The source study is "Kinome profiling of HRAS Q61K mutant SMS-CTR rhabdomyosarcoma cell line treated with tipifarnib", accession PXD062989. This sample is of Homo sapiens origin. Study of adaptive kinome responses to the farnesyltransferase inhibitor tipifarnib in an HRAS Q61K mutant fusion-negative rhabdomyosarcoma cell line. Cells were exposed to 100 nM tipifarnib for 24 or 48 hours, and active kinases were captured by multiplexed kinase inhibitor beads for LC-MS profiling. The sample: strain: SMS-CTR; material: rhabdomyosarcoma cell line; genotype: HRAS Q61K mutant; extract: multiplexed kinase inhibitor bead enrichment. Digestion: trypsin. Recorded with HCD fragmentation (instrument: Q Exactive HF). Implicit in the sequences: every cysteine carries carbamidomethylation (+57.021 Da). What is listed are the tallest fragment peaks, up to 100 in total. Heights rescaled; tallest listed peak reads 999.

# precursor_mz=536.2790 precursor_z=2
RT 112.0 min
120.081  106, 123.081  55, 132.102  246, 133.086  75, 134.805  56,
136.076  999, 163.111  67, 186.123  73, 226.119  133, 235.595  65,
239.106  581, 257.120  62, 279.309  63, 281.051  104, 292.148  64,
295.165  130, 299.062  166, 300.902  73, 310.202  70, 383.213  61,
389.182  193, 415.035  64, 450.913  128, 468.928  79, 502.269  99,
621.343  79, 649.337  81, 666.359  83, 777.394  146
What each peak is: y1 (132.10) | y2 (295.17) | b5 (649.34) | b6 (777.39) | a5 (621.34) | int(PQ) (226.12) | int(PQY) (389.18) | int(PQYL) (502.27) | immonium F (120.08) | immonium Y (136.08)
Interpretation: FPQYLQYL (prob. 0.55)